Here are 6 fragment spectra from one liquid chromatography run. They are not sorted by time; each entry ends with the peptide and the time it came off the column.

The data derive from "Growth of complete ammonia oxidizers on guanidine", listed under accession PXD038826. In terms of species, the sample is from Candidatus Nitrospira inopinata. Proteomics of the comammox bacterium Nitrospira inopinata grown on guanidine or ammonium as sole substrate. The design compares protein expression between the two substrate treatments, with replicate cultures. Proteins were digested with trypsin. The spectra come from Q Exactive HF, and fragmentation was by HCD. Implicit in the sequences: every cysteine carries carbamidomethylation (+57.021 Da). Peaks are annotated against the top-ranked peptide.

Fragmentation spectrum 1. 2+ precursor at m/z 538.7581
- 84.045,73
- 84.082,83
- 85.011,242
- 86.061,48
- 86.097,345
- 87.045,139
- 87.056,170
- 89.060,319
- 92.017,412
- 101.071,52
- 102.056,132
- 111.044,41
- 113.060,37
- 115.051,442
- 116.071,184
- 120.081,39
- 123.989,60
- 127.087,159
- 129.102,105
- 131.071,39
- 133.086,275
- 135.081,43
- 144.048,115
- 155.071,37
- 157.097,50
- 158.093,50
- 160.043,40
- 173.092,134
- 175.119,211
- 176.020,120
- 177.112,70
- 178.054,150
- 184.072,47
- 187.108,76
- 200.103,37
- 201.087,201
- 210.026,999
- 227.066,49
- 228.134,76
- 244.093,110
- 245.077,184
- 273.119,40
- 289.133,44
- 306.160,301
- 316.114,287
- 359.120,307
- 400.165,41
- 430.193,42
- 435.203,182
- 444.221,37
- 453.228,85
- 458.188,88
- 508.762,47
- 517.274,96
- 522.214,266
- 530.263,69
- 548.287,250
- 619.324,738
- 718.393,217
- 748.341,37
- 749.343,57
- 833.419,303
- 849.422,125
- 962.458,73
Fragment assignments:
175.119 y(1) +R
306.160 y(2) +M
435.203 y(3) +E
548.287 y(4) +I
619.324 y(5) +A
718.393 y(6) +V
833.419 y(7) +D
962.458 y(8) +E
115.051 b(1) +[Carbamyl]-A
244.093 b(2) +E
359.120 b(3) +D
458.188 b(4) +V
158.093 y(1)-NH3
289.133 y(2)-NH3
87.056 a(1)
430.193 a(4)
84.045 immonium E-H2O
86.097 immonium L/I
102.056 immonium E
Possible sequences:
#1 [Carbamyl]-AEDVAIEMR: 0.85
Elution time: 53.1 minutes

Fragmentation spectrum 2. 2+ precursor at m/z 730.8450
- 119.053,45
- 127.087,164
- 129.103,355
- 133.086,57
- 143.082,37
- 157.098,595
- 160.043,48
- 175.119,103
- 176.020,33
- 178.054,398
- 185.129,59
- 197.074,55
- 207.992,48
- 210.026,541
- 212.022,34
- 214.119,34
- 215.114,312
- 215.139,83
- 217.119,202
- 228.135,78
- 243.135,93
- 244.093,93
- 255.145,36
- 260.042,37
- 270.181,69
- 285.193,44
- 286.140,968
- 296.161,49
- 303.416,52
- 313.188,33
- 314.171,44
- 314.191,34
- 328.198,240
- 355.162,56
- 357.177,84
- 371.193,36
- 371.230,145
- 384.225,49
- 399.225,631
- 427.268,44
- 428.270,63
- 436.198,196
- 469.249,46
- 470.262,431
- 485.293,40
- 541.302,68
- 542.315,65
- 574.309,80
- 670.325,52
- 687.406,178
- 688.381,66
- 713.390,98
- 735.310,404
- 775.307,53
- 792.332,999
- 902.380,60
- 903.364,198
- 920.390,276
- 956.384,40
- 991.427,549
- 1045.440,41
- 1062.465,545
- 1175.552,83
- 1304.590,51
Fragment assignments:
175.119 y(1) +R
436.198 y(3) +CT
735.310 y(6) +PSD
792.332 y(7) +G
920.390 y(8) +Q
991.427 y(9) +A
1062.465 y(10) +A
1175.552 y(11) +I
1304.590 y(12) +E
157.098 b(1) +[Carbamyl]-I
286.140 b(2) +E
399.225 b(3) +I
470.262 b(4) +A
541.302 b(5) +A
775.307 y(7)-NH3
902.380 y(8)-H2O
903.364 y(8)-NH3
1045.440 y(10)-NH3
129.103 a(1)
371.230 a(3)
143.082 internal-AA
185.129 internal-IA
215.139 internal-EI-CO
243.135 internal-EI
296.161 internal-EIA-H2O
314.171 internal-EIA
384.225 internal-IAAQ
Possible sequences:
#1 [Carbamyl]-IEIAAQGPSDCTR: 0.90
Elution time: 46.8 minutes

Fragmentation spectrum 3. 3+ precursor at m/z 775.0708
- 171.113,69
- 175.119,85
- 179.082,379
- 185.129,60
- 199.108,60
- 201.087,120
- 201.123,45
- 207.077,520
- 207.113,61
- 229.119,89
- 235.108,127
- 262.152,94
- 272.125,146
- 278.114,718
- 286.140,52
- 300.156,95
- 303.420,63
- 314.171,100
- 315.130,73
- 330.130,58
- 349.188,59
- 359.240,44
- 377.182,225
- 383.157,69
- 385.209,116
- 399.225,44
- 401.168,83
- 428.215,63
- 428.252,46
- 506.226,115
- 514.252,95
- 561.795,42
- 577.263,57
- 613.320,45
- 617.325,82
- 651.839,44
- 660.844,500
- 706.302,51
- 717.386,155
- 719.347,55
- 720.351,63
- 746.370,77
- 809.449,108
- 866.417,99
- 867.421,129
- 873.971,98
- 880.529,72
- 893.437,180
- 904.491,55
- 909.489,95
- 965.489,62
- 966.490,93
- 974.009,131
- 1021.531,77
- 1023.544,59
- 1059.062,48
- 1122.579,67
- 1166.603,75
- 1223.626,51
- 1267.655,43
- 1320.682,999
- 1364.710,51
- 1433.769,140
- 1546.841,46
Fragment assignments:
175.119 y(1) +R
359.240 y(3) +IA
617.325 y(5) +EE
746.370 y(6) +E
893.437 y(7) +F
1021.531 y(8) +K
1122.579 y(9) +T
561.795 y(9) 2+
1223.626 y(10) +T
1320.682 y(11) +P
660.844 y(11) 2+
1433.769 y(12) +L
717.386 y(12) 2+
1546.841 y(13) +L
809.449 y(14) 2+ +A
873.971 y(15) 2+ +E
909.489 y(16) 2+ +A
974.009 y(17) 2+ +E
1023.544 y(18) 2+ +V
1059.062 y(19) 2+ +A
207.077 b(1) +[Carbamyl]-Y
278.114 b(2) +A
377.182 b(3) +V
506.226 b(4) +E
577.263 b(5) +A
706.302 b(6) +E
651.839 y(11)-H2O 2+
965.489 y(17)-NH3 2+
179.082 a(1)
349.188 a(3)
171.113 internal-AV
185.129 internal-AL
199.108 internal-PT
201.087 internal-EA
201.123 internal-VE-CO
229.119 internal-VE
272.125 internal-AEA
300.156 internal-AVE
314.171 internal-EAL
330.130 internal-EAE
385.209 internal-AEAL
401.168 internal-EAEA
428.252 internal-PTTK
Possible sequences:
#1 [Carbamyl]-YAVEAEALLPTTKFEEEIAR: 0.90
Elution time: 93.1 minutes

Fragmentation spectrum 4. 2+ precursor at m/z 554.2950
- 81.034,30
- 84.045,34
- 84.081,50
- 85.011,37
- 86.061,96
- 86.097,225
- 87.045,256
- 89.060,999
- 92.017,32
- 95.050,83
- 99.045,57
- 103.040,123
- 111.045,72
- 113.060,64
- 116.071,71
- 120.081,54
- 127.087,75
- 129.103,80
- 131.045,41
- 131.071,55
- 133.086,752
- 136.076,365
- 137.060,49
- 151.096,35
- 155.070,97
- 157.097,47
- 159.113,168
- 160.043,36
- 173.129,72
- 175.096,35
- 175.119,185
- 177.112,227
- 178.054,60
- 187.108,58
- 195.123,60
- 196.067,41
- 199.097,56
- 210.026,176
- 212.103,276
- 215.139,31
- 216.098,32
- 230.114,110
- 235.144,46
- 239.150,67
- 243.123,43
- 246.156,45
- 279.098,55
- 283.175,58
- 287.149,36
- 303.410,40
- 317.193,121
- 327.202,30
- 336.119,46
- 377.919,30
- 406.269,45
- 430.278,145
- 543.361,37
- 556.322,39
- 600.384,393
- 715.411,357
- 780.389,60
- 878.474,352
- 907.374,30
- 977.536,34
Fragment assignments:
175.119 y(1) +R
246.156 y(2) +A
317.193 y(3) +A
430.278 y(4) +I
543.361 y(5) +L
600.384 y(6) +G
715.411 y(7) +D
878.474 y(8) +Y
977.536 y(9) +V
131.045 b(1) +[Carbamyl]-S
230.114 b(2) +V
212.103 b(2)-H2O
336.119 internal-YDG
86.097 immonium L/I
136.076 immonium Y
Possible sequences:
#1 [Carbamyl]-SVYDGLIAAR: 0.90
Elution time: 64.0 minutes

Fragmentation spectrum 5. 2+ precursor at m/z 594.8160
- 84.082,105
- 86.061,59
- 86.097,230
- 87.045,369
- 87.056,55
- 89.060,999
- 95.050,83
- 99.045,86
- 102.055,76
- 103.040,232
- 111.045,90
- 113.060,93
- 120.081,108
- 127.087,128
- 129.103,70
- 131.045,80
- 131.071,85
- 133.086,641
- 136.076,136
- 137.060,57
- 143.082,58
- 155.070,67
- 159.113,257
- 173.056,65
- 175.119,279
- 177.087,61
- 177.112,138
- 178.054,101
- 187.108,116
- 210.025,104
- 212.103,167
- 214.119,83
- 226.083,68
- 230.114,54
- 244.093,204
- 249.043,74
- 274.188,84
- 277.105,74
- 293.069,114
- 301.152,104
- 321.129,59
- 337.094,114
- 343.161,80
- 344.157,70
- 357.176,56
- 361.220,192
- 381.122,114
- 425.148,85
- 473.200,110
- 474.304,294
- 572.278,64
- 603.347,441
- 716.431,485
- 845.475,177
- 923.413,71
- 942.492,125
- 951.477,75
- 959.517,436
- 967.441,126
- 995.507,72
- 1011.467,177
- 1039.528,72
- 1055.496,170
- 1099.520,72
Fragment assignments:
175.119 y(1) +R
274.188 y(2) +V
361.220 y(3) +S
474.304 y(4) +L
603.347 y(5) +E
716.431 y(6) +L
845.475 y(7) +E
959.517 y(8) +N
131.045 b(1) +[Carbamyl]-S
230.114 b(2) +V
344.157 b(3) +N
473.200 b(4) +E
942.492 y(8)-NH3
212.103 b(2)-H2O
343.161 internal-VNE
357.176 internal-NEL
86.097 immonium L/I
87.056 immonium N
102.055 immonium E
Possible sequences:
#1 [Carbamyl]-SVNELELSVR: 0.85
Elution time: 60.9 minutes

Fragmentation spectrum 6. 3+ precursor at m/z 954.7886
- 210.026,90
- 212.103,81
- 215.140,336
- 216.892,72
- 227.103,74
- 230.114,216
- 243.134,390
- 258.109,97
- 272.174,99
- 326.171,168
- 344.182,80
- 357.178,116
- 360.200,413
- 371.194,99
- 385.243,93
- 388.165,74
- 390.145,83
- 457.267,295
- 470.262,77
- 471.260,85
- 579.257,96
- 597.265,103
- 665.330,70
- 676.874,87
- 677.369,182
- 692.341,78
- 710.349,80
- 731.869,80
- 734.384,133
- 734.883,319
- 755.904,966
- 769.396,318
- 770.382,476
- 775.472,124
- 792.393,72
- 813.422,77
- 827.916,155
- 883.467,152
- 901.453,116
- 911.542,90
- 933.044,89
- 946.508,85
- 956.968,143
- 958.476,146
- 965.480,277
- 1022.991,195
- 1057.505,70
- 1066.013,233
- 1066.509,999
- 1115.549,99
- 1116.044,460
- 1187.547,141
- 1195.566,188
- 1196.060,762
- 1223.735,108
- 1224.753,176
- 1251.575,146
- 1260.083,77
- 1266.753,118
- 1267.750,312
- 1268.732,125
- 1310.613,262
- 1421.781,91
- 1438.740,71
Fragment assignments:
360.200 y(3) +GQR
770.382 y(7)
883.467 y(8) +I
677.369 y(12) 2+
734.883 y(13) 2+ +D
792.393 y(14) 2+ +D
827.916 y(15) 2+ +A
901.453 y(16) 2+ +F
965.480 y(17) 2+ +Q
1022.991 y(18) 2+ +D
1066.509 y(19) 2+ +S
1116.044 y(20) 2+ +V
1196.060 y(21) 2+ +C
1260.083 y(22) 2+ +Q
1310.613 y(23) 2+ +T
243.134 b(2) +LE
344.182 b(3) +T
956.968 y(17)-NH3 2+
1057.505 y(19)-H2O 2+
1187.547 y(21)-NH3 2+
1251.575 y(22)-NH3 2+
326.171 b(3)-H2O
215.140 a(2)
212.103 internal-TQ-H2O
230.114 internal-TQ
388.165 internal-QCV
390.145 internal-TQC
Possible sequences:
#1 LETQCVSDQFADDRNTVIPTPN[Deamidated]GQR: 0.98
Elution time: 89.2 minutes